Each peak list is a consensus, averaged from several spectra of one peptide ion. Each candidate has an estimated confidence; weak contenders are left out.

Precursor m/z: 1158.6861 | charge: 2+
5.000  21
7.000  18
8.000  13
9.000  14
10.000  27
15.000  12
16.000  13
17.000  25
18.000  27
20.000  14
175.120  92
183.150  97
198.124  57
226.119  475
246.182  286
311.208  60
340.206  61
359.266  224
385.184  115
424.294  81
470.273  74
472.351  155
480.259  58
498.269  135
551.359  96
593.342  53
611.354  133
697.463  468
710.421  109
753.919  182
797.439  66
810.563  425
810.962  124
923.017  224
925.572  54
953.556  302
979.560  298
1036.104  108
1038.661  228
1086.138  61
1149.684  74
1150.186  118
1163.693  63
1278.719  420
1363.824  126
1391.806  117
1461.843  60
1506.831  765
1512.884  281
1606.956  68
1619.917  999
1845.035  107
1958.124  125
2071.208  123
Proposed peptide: AGGAGALLVSRPLDIDLPQLIVK - 0.99
Mods: none
Molecular formula: C105H182N28O30
Backbone bonds with an ion: 13 of 22
Protein: UDP-N-acetylmuramoyl-tripeptide--D-alanyl-D-alanine ligase (murF, P11880)
Protein positions: 59-81
Organism: Escherichia coli
Matched peaks:
int. PQ-CO: 198.124
int. PQ: 226.119
y2+: 246.182
y3+: 359.266
b6+: 385.184
a7+: 470.273
y4+: 472.351
b7-H2O+: 480.259
b7+: 498.269
int. PQLIV: 551.359
b8-H2O+: 593.342
b8+: 611.354
y6+: 697.463
b9+: 710.421
b16++: 753.919
b19++: 923.017
y8+: 925.572
b11+: 953.556
b20++: 979.560
b21++: 1036.104
y9+: 1038.661
y21-NH3++: 1086.138
p-H2O++: 1149.684
p-NH3++: 1150.186
b13+: 1163.693
b14+: 1278.719
y12+: 1363.824
b15+: 1391.806
b16+: 1506.831
y14+: 1606.956
b17+: 1619.917
b19+: 1845.035
b20+: 1958.124
b21+: 2071.208

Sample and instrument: Organism: Escherichia coli. Fragmentation = HCD.